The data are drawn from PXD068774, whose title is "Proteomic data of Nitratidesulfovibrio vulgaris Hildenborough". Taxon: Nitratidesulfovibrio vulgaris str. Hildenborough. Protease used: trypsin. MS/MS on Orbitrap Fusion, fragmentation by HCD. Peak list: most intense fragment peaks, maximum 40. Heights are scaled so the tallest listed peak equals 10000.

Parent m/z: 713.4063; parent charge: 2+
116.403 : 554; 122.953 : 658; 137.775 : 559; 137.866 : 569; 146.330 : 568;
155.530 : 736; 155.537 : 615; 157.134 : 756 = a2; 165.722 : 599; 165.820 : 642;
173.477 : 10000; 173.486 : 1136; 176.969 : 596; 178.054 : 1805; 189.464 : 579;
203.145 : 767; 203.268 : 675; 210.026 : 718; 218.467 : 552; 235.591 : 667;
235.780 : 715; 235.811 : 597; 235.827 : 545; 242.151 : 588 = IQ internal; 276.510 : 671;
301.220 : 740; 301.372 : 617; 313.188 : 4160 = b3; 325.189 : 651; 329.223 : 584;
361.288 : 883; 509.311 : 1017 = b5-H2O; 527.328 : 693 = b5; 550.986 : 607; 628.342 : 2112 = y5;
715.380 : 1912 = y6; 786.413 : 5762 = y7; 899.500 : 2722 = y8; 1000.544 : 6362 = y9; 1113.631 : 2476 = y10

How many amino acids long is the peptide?
Number of residues: 13.

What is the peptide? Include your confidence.
AIQITIASPENIR - firm, 99%